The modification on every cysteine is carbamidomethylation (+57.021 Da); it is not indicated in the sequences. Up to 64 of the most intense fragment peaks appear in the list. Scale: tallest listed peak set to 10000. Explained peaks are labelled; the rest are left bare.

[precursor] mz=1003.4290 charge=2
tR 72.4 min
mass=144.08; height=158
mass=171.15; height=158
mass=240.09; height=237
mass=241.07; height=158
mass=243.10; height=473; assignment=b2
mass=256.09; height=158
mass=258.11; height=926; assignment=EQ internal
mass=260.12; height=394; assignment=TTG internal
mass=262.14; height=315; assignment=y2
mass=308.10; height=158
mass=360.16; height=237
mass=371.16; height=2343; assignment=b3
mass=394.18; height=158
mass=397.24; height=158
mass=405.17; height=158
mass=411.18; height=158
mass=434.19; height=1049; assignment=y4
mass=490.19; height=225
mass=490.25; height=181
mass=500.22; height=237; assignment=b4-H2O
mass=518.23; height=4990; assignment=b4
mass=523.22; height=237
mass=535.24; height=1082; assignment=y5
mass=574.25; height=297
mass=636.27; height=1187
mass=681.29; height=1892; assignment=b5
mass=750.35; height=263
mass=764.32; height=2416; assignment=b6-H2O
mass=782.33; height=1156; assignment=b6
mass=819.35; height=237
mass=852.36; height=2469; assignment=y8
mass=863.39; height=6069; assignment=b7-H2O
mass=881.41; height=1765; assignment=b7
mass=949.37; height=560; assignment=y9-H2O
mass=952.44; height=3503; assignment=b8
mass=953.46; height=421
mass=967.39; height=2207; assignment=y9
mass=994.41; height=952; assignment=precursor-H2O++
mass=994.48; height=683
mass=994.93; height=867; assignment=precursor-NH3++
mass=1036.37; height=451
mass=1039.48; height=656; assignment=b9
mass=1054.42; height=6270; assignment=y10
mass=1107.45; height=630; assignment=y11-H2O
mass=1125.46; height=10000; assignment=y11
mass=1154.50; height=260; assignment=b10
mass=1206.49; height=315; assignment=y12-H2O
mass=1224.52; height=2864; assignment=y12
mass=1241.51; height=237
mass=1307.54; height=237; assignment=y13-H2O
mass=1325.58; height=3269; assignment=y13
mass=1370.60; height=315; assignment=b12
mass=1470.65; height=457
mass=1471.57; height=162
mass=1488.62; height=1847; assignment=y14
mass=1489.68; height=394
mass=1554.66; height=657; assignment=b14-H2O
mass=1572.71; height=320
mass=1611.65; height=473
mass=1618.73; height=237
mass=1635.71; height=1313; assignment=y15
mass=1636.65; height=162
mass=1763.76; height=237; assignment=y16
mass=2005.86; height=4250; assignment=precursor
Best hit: (ac)-AEQFYTVASDSETTGDDK - 99%
Modified residues: acetylation on the N-terminus | Chemical formula: C84H124N20O37 | Calculated mass: 2004.8436 Da | Matched intensity: 89% | Backbone bonds with an ion: 13 of 17 | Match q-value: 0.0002 | Measured neutral mass: 2004.843 Da | Order not shown by the fragments: A1-E2, S11-E12, G15-D16, D17-K18

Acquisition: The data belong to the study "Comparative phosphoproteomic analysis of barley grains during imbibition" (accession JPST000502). Recorded for this sample: organism: Hordeum vulgare; strain: Golden Promise; material: embryo; extract: phosphopeptide enrichment (HAMMOC, titania). enzyme=trypsin. Note that the instrument was TripleTOF 5600.